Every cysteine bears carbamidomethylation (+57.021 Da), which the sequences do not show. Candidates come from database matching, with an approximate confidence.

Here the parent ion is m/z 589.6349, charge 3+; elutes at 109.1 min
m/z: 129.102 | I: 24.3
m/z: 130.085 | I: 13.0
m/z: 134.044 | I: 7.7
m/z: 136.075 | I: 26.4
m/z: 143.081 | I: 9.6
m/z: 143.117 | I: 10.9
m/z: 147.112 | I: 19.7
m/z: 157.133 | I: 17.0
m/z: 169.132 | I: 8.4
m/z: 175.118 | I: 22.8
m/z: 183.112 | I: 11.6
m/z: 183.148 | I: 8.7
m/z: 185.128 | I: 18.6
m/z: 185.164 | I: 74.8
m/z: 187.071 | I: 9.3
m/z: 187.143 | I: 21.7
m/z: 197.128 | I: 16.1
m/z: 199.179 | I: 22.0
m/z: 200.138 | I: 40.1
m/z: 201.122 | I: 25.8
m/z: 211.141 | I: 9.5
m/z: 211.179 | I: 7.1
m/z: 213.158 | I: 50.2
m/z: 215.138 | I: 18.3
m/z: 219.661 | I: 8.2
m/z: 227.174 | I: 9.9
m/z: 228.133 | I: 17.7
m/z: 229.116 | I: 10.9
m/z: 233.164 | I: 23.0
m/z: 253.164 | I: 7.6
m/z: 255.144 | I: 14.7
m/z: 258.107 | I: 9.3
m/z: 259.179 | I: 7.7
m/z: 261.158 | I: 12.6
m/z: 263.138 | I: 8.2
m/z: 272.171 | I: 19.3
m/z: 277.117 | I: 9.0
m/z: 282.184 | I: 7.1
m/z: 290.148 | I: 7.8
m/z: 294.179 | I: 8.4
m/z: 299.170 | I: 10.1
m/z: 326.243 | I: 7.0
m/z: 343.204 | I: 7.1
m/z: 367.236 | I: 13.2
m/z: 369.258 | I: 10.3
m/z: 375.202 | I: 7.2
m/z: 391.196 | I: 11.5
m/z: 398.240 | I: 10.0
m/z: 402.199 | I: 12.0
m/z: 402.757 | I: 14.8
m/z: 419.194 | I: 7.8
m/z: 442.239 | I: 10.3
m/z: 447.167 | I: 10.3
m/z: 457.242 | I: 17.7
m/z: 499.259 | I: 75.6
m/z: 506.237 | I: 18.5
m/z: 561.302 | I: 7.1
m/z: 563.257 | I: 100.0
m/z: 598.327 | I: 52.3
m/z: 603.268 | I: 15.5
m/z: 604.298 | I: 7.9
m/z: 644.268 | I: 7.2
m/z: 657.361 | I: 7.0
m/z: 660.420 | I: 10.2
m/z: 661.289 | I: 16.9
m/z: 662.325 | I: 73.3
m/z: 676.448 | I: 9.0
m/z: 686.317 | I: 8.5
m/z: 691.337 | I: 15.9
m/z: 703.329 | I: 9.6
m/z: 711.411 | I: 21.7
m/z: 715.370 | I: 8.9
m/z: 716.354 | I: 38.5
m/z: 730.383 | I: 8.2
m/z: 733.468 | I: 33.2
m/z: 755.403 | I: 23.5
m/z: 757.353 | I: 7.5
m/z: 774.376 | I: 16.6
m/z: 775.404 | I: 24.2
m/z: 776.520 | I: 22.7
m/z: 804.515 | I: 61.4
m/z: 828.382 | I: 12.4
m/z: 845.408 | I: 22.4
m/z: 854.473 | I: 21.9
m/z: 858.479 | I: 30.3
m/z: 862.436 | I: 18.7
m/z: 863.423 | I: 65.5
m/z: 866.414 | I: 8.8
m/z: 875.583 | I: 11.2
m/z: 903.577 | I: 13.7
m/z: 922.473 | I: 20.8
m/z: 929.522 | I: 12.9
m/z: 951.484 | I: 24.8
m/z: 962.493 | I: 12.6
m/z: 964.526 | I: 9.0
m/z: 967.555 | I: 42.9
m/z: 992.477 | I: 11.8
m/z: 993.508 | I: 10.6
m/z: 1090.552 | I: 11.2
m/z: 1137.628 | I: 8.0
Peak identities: 175.118 [y1+], 272.171 [y2+], 506.237 [y4+], 563.257 [y5+], 662.325 [y6+], 775.404 [y7+], 922.473 [y8+], 993.508 [y9+], 143.081 [b2+], 290.148 [b3+], 419.194 [b4+], 661.289 [b7+], 774.376 [b8+], 845.408 [b9+], 992.477 [b10+], 255.144 [y2-NH3+], 442.239 [y4-CH4SO+], 499.259 [y5-CH4SO+], 598.327 [y6-CH4SO+], 711.411 [y7-CH4SO+], 858.479 [y8-CH4SO+], 644.268 [b7-NH3+], 757.353 [b8-NH3+], 828.382 [b9-NH3+], 391.196 [a4+], 258.107 [int. EGA], 299.170 [int. ANI]
ID: AAFEGANIAFLVGSM[Oxidation]PR (prob. 99%)
Mods: oxidation on M15
Molecular formula: C79H123N21O23S
Calculated mass: 1765.8821 Da
Intensity explained: 34%
Order not shown by the fragments: G5-N7, S14-M15

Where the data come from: Digestion enzyme: trypsin. Instrument used: Q Exactive Plus. Fragmentation used: HCD.